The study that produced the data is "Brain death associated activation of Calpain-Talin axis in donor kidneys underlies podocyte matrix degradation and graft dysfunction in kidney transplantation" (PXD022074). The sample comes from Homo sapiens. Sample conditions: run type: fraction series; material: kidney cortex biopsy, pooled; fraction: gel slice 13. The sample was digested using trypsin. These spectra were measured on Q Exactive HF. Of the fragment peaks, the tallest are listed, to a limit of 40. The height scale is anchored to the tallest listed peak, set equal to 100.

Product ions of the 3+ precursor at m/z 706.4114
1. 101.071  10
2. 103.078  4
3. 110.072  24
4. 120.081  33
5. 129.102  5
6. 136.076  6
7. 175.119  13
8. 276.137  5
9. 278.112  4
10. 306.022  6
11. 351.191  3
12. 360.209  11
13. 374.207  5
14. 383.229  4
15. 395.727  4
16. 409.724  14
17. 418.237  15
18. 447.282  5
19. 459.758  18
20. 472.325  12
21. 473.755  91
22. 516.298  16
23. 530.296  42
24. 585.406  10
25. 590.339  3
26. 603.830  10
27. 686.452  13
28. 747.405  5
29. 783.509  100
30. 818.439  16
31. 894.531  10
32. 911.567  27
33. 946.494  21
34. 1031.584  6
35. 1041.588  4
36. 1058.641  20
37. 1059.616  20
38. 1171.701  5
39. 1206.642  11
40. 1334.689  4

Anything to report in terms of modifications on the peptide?
No modifications to list.

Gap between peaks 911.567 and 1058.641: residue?
A difference of 147.074 is observed; it matches phenylalanine (F), residue mass 147.068.

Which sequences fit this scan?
{"HGRLPWAQLFQPTIALLR": "99%"}

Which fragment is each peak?
y(1) 175.119; y(4) 472.325; y(5) 585.406; y(6) 686.452; y(7) 783.509; y(8) 911.567; y(9) 1058.641; y(10) 1171.701; b(3) 351.191; b(6) 747.405; b(6)(2+) 374.207; b(7) 818.439; b(7)(2+) 409.724; b(8) 946.494; b(8)(2+) 473.755; b(9)(2+) 530.296; b(10) 1206.642; b(10)(2+) 603.830; b(11) 1334.689; y(8)-17 894.531; y(8)-18(2+) 447.282; b(9)-18 1041.588; int. PTIA 383.229; imm Q 101.071; imm H 110.072; imm F 120.081

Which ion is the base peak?
m/z 783.509 is assigned as y(7), that is, the last 7 residues (PTIALLR), charge 1+.